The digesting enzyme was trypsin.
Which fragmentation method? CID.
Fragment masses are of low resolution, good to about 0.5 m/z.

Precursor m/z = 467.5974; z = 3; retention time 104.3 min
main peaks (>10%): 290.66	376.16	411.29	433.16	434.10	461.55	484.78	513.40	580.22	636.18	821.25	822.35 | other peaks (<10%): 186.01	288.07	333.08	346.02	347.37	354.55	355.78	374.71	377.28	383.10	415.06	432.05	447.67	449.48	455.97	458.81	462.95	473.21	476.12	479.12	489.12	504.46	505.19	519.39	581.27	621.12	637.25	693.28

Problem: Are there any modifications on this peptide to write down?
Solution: Yes, report a TMT 6/10/11-plex tag on the N-terminus and a TMT 6/10/11-plex tag on K8.

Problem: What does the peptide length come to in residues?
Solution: 8 amino acid residues.

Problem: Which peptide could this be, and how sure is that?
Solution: [+229.1629]-QMFGQFGK[+229.1629] [99%]

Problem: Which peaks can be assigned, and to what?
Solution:
| m/z | ion |
|---|---|
| 290.66 | y3++ |
| 354.55 | y4++ |
| 376.16 | y1+ |
| 377.28 | y1+ isotope |
| 383.10 | y5++ |
| 411.29 | b5++ |
| 433.16 | y2+ |
| 434.10 | y2+ isotope |
| 461.55 | prec-H2O+++ |
| 484.78 | b6++ |
| 489.12 | b2+ |
| 513.40 | b7++ |
| 580.22 | y3+ |
| 581.27 | y3+ isotope |
| 636.18 | b3+ |
| 637.25 | b3+ isotope |
| 693.28 | b4+ |
| 821.25 | b5+ |
| 822.35 | b5+ isotope |

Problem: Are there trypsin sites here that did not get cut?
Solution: None.

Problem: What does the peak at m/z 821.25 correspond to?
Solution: m/z 821.25 corresponds to b5+, i.e. the first 5 residues (QMFGQ), charge 1+.

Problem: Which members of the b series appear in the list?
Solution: b2, b3, b4, b5, b6 and b7.

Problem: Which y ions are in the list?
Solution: y1, y2, y3, y4 and y5.